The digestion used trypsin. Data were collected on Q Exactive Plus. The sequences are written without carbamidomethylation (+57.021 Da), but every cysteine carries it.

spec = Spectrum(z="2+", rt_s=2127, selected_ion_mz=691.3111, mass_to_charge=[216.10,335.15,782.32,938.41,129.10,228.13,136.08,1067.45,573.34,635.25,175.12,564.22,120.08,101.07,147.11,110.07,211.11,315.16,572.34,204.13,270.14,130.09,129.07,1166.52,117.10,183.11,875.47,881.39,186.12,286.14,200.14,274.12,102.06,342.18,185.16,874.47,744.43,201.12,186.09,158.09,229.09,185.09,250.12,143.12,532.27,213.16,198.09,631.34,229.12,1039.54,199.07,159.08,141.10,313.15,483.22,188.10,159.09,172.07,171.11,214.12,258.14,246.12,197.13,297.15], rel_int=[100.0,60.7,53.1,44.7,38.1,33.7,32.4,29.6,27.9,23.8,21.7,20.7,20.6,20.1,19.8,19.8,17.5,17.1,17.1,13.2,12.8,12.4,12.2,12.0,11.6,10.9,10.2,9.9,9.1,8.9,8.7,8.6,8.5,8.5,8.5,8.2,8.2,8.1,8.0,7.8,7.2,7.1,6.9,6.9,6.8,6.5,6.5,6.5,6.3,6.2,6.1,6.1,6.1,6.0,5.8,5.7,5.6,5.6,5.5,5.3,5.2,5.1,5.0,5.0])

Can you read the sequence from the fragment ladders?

Converting the precursor at m/z 691.3111 (2+) to neutral mass gives 1380.608 Da.

The y ions, taken from the C-terminus, build up from water plus a proton (19.018):
y1 175.12: +156.10 = R
y2 335.15: +160.03 = C(+57.02)
y? 564.22: +229.07 = a gap that fits D + N (order open)
y? 635.25: +71.03 = A
y? 782.32: +147.07 = F
y? 881.39: +99.07 = V
y? 938.41: +57.02 = G
y? 1067.45: +129.04 = E
y? 1166.52: +99.07 = V
Remainder from the last y ion to MH+: 215.09 = a gap that fits N + T, or Q + S (order open)

For the b series, read from the N-terminus and start from a proton (1.007):
b2 216.10: +215.09 = a gap that fits N + T, or Q + S (order open)
b3 315.16: +99.06 = V

That gives <215.09>VEGVFA<229.07>CR; these steps do not settle the rest.

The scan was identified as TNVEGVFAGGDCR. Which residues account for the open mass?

215.09 = TN (calculated 215.091)
229.07 = GGD (calculated 229.070)
Its calculated mass is 1380.609 Da, and the precursor gives 1380.608.

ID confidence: 99%
Peaks accounted for:
101.07 → AG-CO internal
102.06 → imm(E)
120.08 → imm(F)
129.07 → AG internal
158.09 → y1-NH3
175.12 → y1
186.09 → AGG internal
186.12 → NV-CO internal
188.10 → a2
198.09 → b2-H2O
199.07 → b2-NH3
201.12 → VE-CO internal
211.11 → VE-H2O internal
214.12 → NV internal
216.10 → b2
229.12 → VE internal
286.14 → VEG internal
297.15 → b3-H2O
315.16 → b3
335.15 → y2
483.22 → b5-H2O
564.22 → y5
635.25 → y6
782.32 → y7
881.39 → y8
938.41 → y9
1067.45 → y10
1166.52 → y11